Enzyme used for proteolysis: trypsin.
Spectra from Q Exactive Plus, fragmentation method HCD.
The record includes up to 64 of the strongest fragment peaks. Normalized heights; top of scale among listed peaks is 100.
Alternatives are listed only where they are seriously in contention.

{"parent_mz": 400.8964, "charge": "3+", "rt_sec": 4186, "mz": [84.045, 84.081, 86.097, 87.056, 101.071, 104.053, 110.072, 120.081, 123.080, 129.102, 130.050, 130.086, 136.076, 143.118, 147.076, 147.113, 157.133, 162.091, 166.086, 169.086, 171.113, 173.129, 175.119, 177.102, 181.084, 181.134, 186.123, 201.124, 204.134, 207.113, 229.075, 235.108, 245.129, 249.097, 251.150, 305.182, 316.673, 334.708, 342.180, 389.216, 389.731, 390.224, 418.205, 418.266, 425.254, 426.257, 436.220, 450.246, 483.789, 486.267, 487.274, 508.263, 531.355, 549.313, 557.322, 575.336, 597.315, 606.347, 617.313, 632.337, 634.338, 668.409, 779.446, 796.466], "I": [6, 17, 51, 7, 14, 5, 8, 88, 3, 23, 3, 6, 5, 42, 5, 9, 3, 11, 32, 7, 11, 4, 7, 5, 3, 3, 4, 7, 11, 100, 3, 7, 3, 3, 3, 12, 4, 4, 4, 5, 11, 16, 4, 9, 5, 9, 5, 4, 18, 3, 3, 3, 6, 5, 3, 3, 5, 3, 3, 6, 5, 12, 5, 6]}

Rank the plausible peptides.
SFGIQHLLTGK 0.99

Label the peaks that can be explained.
{"84.045": "imm. Q-NH3", "84.081": "imm. K-NH3", "86.097": "imm. L/I", "101.071": "imm. Q", "110.072": "imm. H", "120.081": "imm. F", "129.102": "y1-H2O", "130.086": "y1-NH3", "143.118": "int. GI-CO", "147.113": "y1", "171.113": "int. GI", "186.123": "y2-H2O", "201.124": "y4-NH3++", "204.134": "y2", "207.113": "a2", "235.108": "b2", "251.150": "int. HL", "305.182": "y3", "334.708": "y6++", "389.731": "y7-H2O++", "390.224": "y7-NH3++", "418.266": "y4", "483.789": "y9++", "531.355": "y5", "557.322": "y10++", "668.409": "y6", "779.446": "y7-NH3", "796.466": "y7"}

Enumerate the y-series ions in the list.
y1, y2, y3, y4, y5, y6, y7, y9 and y10.

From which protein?
Small COPII coat GTPase SAR1 (SAR1, Q8MQT8, Giardia intestinalis), residues 145 to 155; the same sequence is also encoded elsewhere (other genes: 1).

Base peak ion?
That peak, m/z 207.113, is a2: the first 2 residues (SF), charge 1+, minus CO.